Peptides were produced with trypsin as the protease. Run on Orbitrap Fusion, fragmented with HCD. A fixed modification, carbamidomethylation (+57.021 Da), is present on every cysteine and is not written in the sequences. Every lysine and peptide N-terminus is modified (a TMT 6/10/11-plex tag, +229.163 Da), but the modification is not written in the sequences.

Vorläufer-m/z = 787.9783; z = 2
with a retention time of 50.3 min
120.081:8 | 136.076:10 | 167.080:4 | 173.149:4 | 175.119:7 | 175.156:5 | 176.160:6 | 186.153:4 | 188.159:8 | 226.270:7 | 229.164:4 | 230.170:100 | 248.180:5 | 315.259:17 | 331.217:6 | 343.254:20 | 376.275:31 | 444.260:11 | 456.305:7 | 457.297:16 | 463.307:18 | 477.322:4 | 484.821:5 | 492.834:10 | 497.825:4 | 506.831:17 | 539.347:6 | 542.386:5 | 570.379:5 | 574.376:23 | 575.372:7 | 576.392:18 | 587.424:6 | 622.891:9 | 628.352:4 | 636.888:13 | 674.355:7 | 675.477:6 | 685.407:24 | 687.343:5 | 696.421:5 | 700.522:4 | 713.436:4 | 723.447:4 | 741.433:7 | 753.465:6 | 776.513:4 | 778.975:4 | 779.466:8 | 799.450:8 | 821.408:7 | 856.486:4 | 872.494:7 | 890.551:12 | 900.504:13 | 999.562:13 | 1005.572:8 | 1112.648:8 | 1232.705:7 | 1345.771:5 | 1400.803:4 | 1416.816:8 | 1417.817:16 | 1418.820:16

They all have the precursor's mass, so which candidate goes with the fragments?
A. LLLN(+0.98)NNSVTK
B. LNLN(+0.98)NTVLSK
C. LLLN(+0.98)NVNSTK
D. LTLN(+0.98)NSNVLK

Choose B, LNLN(+0.98)NTVLSK. b and y ions matched in the spectrum: 6 for A, 15 for B, 4 for C and 3 for D.

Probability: 0.99
Annotation: 230.170: tag ion, 315.259: a1, 343.254: b1, 376.275: y1, 457.297: b2, 463.307: y2, 542.386: a3, 570.379: b3, 576.392: y3, 685.407: b4, 776.513: y5, 778.975: parent-H2O(2+), 779.466: parent-NH3(2+), 799.450: b5, 890.551: y6, 900.504: b6, 999.562: b7, 1005.572: y7, 1112.648: b8, 1232.705: y9